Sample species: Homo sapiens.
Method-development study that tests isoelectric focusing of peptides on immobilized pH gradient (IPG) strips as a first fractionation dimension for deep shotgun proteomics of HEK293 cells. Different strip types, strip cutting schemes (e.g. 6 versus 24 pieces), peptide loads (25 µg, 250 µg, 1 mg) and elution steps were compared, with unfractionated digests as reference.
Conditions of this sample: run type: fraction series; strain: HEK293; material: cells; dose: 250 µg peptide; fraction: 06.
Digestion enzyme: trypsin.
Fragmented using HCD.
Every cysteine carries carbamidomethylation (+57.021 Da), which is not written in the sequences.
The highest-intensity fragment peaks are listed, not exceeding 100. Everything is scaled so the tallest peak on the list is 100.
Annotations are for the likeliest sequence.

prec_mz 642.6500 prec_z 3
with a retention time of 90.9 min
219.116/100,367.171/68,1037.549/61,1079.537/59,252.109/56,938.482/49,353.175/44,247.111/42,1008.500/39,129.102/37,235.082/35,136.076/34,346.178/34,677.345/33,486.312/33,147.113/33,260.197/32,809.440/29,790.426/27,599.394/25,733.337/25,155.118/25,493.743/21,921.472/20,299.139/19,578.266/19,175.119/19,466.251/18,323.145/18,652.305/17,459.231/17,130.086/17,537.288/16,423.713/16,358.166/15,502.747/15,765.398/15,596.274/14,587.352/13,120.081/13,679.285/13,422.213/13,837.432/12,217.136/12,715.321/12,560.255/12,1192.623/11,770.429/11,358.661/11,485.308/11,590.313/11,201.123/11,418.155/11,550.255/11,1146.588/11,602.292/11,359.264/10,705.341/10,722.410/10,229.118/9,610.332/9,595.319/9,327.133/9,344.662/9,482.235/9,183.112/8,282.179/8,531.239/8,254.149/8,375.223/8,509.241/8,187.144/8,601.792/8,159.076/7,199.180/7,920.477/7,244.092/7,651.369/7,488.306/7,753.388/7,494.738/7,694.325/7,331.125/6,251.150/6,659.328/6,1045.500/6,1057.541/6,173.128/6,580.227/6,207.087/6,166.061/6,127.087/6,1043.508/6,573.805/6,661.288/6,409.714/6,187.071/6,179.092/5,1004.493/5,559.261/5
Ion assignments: 129.102 y1-H2O; 130.086 y1-NH3; 147.113 y1; 235.082 b2-NH3; 252.109 b2; 260.197 y2; 323.145 b3; 331.125 int(SQD); 358.166 b7-H2O^2; 358.661 b7-NH3^2; 367.171 b7^2; 375.223 y3; 418.155 int(SSQD); 422.213 b4; 423.713 b8^2; 459.231 b9^2; 493.743 b10-H2O^2; 502.747 b10^2; 509.241 b5; 559.261 b11-H2O^2; 578.266 b6-H2O; 590.313 y5; 596.274 b6; 659.328 y6-H2O; 677.345 y6; 705.341 a7; 715.321 b7-H2O; 733.337 b7; 790.426 y7; 837.432 y16^2; 921.472 y8; 1004.493 b10; 1008.500 y9; 1079.537 y10; 1192.623 y11
Rank 1: NHAVSSHIASMLSSQDLK with an M+1 precursor
Estimated confidence: highly likely
Calculated mass: 1923.9473 Da
Organism: Homo sapiens
Stretches of unproven order: N1-H2, S14-Q15